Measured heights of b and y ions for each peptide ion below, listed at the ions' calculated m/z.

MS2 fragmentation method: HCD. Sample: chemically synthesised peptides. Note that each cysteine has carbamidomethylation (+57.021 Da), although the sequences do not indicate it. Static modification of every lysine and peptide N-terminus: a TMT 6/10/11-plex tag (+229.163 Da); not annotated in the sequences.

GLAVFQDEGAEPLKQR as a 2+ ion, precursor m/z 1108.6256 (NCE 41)
175.12|11 y1
287.19|38 b1
303.18|4 y2
400.28|62 b2
471.31|100 b3
564.34|2 y8++
570.38|42 b4
628.86|2 y9++
660.44|4 y3
717.45|14 b5
773.52|2 y4
845.51|6 b6
870.57|42 y5
957.54|1 b14++
960.54|12 b7
999.61|3 y6
1070.65|2 y7
1089.58|3 b8
1127.67|11 y8
1146.60|2 b9
1217.64|2 b10
1256.72|13 y9
1346.68|3 b11
1371.74|3 y10
1646.87|2 y12

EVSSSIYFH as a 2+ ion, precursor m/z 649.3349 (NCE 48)
156.08|100 y1
303.15|8 y2
359.21|38 b1
458.28|22 b2
545.31|20 b3
632.35|28 b4
719.38|36 b5
832.46|4 b6

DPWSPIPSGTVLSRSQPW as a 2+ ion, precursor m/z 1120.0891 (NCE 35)
205.10|2 y1
302.15|16 y2
345.20|100 b1
442.25|8 b2
628.33|17 b3
657.84|3 y12++
673.34|1 y5
715.36|27 b4
760.37|4 y6
812.41|4 b5
861.97|4 b14++
873.46|3 y7
905.49|2 b15++
925.50|23 b6
947.99|4 y17++
969.52|8 b16++
972.53|2 y8
1018.04|1 b17++
1073.57|1 y9
1130.60|3 y10
1217.63|3 y11
1267.65|1 b10
1314.68|37 y12
1366.72|1 b11
1427.76|2 y13
1524.82|27 y14
1611.85|9 y15
1797.93|1 y16
1894.98|17 y17

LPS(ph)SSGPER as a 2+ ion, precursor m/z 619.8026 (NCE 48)
175.12|100 y1
304.16|13 y2
343.25|82 b1
401.21|8 y3
440.31|1 b2
458.24|12 y4
545.27|6 y5
632.30|7 y6
781.37|6 b5

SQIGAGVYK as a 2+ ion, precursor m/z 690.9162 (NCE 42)
317.20|55 b1
376.28|56 y1
445.26|100 b2
539.34|48 y2
558.34|28 b3
615.37|31 b4
638.41|9 y3
686.40|22 b5
695.43|23 y4
743.42|38 b6
766.47|13 y5
823.49|35 y6
842.49|20 b7
936.57|11 y7
1005.56|7 b8
1064.63|4 y8

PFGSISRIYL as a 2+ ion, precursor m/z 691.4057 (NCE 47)
132.10|7 y1
295.17|25 y2
474.29|29 b2
487.78|18 b7++
531.31|38 b3
564.35|8 y4
618.34|100 b4
651.38|11 y5
731.43|32 b5
818.46|24 b6
908.52|12 y8
1055.59|10 y9

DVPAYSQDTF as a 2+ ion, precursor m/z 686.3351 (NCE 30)
166.09|16 y1
267.13|23 y2
345.20|13 b1
444.27|52 b2
541.32|6 b3
612.36|100 b4
775.42|87 b5
862.45|33 b6
990.51|15 b7
1105.54|18 b8

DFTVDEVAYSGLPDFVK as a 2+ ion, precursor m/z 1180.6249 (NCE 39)
345.20|72 b1
376.28|100 y1
475.34|28 y2
492.27|41 b2
593.31|61 b3
622.41|83 y3
692.38|27 b4
737.44|4 y4
807.41|94 b5
834.49|82 y5
936.45|74 b6
947.58|4 y6
1004.60|9 y7
1008.53|9 y16++
1035.52|36 b7
1091.63|13 y8
1106.56|32 b8
1254.69|6 y9
1269.62|6 b9
1325.73|7 y10
1413.67|5 b11
1526.76|2 b12

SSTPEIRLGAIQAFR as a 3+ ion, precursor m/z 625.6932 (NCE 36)
175.12|26 y1
317.20|4 b1
322.19|1 y2
393.22|3 y3
404.23|6 b2
500.78|10 b7++
505.28|24 b3
516.31|1 y9++
521.28|6 y4
572.85|100 y10++
621.36|13 b10++
634.37|4 y5
677.90|15 b11++
685.90|6 y12++
705.40|6 y6
731.38|53 b5
736.42|3 y13++
741.93|22 b12++
762.43|22 y7
777.45|18 b13++
779.94|6 y14++
844.46|4 b6
850.98|10 b14++
875.51|22 y8
1354.79|3 b11